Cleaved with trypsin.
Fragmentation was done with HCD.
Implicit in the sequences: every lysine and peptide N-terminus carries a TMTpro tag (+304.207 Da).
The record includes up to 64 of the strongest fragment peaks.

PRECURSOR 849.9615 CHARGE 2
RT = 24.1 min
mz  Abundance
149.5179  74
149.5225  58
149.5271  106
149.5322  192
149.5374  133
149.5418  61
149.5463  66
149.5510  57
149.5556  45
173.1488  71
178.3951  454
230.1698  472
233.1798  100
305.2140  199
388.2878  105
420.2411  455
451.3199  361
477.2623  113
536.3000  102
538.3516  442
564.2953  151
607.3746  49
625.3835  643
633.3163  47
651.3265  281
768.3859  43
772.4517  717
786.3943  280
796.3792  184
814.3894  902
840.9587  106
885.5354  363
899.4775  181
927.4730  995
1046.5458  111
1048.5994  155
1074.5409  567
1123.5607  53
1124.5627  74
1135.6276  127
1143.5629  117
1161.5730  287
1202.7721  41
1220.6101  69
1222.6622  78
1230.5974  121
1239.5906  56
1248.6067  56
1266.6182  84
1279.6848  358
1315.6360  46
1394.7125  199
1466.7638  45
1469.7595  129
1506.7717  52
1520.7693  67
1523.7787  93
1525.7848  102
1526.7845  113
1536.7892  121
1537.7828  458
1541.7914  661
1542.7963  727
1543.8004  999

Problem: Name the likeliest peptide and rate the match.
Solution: DGSSYIFSSK
Match probability: 0.99

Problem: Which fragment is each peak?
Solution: y1 451.3199; y2 538.3516; y3 625.3835; y4 772.4517; y5 885.5354; y6 1048.5994; y7 1135.6276; y8 1222.6622; y9 1279.6848; b1 420.2411; b2 477.2623; b3 564.2953; b4 651.3265; b5 814.3894; b6 927.4730; b7 1074.5409; b8 1161.5730; b9 1248.6067; y3-H2O 607.3746; b4-H2O 633.3163; b5-H2O 796.3792; b8-H2O 1143.5629; b9-H2O 1230.5974; a3 536.3000; a5 786.3943; a6 899.4775; a7 1046.5458; a9 1220.6101; p-H2O²⁺ 840.9587; whole tag 305.2140

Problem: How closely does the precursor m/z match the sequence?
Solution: The calculated m/z comes out at 849.9633, for an error of -2.2 ppm.

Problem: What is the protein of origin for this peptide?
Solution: Cell wall protein CWP1 (CWP1, P28319), residues 115 to 124.